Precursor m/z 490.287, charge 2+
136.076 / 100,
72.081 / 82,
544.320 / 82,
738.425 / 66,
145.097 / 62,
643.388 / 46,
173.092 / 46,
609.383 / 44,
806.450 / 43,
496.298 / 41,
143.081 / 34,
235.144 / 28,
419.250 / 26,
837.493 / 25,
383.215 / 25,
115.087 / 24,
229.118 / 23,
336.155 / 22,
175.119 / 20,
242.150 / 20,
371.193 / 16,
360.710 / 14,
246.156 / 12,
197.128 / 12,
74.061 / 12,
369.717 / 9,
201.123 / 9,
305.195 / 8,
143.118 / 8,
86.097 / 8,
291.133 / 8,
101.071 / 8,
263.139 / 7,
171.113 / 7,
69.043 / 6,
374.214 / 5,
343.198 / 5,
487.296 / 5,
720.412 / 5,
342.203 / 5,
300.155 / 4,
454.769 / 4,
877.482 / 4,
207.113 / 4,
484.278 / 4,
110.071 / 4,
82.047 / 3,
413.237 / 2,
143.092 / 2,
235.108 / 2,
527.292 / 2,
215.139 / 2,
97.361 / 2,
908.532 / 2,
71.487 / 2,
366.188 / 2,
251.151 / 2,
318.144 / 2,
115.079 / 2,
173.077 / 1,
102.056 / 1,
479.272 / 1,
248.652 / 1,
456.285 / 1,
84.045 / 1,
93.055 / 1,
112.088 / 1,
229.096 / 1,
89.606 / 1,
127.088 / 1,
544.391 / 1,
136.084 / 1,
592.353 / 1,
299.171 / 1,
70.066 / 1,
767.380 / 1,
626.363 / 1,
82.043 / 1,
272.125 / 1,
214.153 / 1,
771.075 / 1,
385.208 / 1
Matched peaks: 175.119 -> y1+, 246.156 -> y2+, 383.215 -> y3+, 496.298 -> y4+, 248.652 -> y4++, 609.383 -> y5+, 305.195 -> y5++, 738.425 -> y6+, 369.717 -> y6++, 837.493 -> y7+, 419.250 -> y7++, 908.532 -> y8+, 454.769 -> y8++, 143.081 -> b2+, 242.150 -> b3+, 371.193 -> b4+, 484.278 -> b5+, 366.188 -> y3-NH3+, 479.272 -> y4-NH3+, 592.353 -> y5-NH3+, 720.412 -> y6-H2O+, 360.710 -> y6-H2O++, 115.087 -> a2+, 214.153 -> a3+, 343.198 -> a4+, 456.285 -> a5+, 143.118 -> int AV-CO, 171.113 -> int AV, 201.123 -> int VE-CO, 229.118 -> int VE, 251.151 -> int LH, 300.155 -> int AVE, 342.203 -> int VEI, 413.237 -> int AVEI, 72.081 -> Imm-V, 84.045 -> Imm-E-H2O, 86.097 -> Imm-L/I, 102.056 -> Imm-E, 110.071 -> Imm-H, 112.088 -> Imm-R-NH3
Likeliest peptide: AAVEILHAR 0.99
Elemental formula: C43H74N14O12
Calculated monoisotopic mass: 978.5611 Da
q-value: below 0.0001
Protein: Malate dehydrogenase (Oxaloacetate-decarboxylating) (NADP(+))., Phosphate acetyltransferase (Pden_2224, A1B472)
Probably mixed in: TAYVGLQAR (2+, m/z 489.77): 173.092 -> b2+, 336.155 -> b3+, 374.214 -> y3+, 487.296 -> y4+, 544.320 -> y5+, 643.388 -> y6+, 806.450 -> y7+, 877.482 -> y8+

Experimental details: The sample was obtained from Paracoccus denitrificans SD1. Recorded for this sample: material: cells. The peptides result from digestion with trypsin. For these measurements the instrument was Orbitrap Exploris 480 and fragmentation was done by HCD.